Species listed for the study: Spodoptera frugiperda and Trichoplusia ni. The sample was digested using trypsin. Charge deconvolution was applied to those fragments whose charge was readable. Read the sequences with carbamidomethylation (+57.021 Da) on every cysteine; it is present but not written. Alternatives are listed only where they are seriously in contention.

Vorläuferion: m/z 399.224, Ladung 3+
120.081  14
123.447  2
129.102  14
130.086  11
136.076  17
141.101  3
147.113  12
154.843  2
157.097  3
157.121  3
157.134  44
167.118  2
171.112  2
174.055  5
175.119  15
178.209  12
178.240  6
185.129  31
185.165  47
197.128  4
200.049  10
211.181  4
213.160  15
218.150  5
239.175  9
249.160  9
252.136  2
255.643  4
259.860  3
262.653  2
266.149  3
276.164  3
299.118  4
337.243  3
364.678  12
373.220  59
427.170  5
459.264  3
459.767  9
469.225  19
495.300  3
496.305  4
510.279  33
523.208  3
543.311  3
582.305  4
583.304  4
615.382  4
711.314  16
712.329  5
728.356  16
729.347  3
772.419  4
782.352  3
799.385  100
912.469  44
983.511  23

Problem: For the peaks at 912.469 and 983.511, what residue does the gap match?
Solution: With a residue mass of 71.037, alanine (A) matches the gap of 71.042.

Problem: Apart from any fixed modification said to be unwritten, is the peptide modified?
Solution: Yes, it bears dioxidation on W6.

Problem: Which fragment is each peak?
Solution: 157.13 [int(LA-CO)], 175.12 [y1], 185.13 [int(LA)], 185.17 [a2], 213.16 [b2], 255.64 [y4^2], 276.16 [y2], 364.68 [y5^2], 373.22 [y3], 427.17 [int(AW[+31.9898]H)], 510.28 [y4], 711.31 [y5-NH3], 782.35 [y6-NH3], 799.39 [y6], 912.47 [y7], 983.51 [y8]

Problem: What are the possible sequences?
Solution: VLALAW[+31.9898]HPTR (highly likely)